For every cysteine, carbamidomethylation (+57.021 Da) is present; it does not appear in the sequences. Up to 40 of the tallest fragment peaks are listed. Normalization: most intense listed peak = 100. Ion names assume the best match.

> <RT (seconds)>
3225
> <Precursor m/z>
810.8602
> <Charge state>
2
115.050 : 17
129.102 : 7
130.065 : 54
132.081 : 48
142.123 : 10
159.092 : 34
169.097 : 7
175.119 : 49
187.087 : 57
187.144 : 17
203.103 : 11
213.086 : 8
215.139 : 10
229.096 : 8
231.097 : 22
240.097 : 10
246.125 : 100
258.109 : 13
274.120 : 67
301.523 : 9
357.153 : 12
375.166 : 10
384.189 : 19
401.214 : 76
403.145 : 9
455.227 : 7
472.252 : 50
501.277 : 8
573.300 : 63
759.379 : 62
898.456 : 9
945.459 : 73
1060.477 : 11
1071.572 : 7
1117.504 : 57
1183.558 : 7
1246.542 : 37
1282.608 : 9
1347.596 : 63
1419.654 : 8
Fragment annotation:
ion	m/z
imm. W	159.092
internal AP	169.097
y1	175.119
internal TE-CO	203.103
internal TE-H2O	213.086
internal TE	231.097
a2	246.125
b2	274.120
b3-H2O	357.153
b3	375.166
y3-NH3	384.189
y3	401.214
internal TEGD	403.145
y4-NH3	455.227
y4	472.252
y5	573.300
y6	759.379
y7	945.459
y8	1060.477
y9	1117.504
y10	1246.542
y11	1347.596
Candidate sequences:
1. SWTEGDWWTAPER (99%)
Modifications: none; Theoretical neutral mass: 1619.7005 Da; Bond coverage: 10 of 12; Source protein: Kynureninase (kynU, A0ABY6I9D9); Taxon: Streptomyces peucetius; Neutral mass: 1619.706 Da; Order taken from the database: S1-W2, P11-E12

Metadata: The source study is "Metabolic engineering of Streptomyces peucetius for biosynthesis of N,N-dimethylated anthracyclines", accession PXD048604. This sample is of Streptomyces peucetius subsp. caesius origin. The industrial Streptomyces peucetius strain G001 was engineered with aclarubicin and rhodomycin pathway genes and a dnrS deletion to produce N,N-dimethylated anthracyclines. Label-free quantitative proteomics of the engineered strain MAG304, grown in E1 medium and harvested after 2, 3 or 4 days, was used to check whether the P450 DoxA is abundant enough. Digestion enzyme: trypsin. MS/MS on Q Exactive HF, fragmentation by HCD.